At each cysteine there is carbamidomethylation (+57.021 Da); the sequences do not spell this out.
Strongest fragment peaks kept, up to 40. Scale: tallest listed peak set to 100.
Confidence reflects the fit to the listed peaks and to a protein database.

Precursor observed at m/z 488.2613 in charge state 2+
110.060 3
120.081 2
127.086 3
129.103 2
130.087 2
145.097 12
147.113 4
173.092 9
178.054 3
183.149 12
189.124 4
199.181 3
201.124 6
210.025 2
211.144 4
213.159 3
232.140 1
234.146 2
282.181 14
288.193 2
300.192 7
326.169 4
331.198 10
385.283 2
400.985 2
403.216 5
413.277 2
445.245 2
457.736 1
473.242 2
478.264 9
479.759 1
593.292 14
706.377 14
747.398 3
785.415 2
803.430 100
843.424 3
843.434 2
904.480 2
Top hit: ATPLDFPSK
Confidence: 99%
Other possibilities: none
Modifications: none; Chemical formula: C45H70N10O14; Precursor error: +0.8 ppm; Share of listed intensity explained: 74%; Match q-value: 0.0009; Protein's organism: Homo sapiens; Measured neutral mass: 974.508 Da; Cleavage: one end was not made by the enzyme
Assigned peaks:
- Imm-F, 120.08
- y1-H2O+, 129.10
- y1-NH3+, 130.09
- a2+, 145.10
- y1+, 147.11
- b2+, 173.09
- int PL-CO, 183.15
- int PL, 211.14
- y2+, 234.15
- int PLD, 326.17
- y3+, 331.20
- int PLDF, 473.24
- y4+, 478.26
- y5+, 593.29
- y6+, 706.38
- y7-H2O+, 785.42
- y7+, 803.43
- y8+, 904.48

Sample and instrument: The specimen is from Homo sapiens. Cleavage enzyme: trypsin. Spectrometer: LTQ Orbitrap Elite. The software merged each recognised isotope cluster into one peak at charge 1.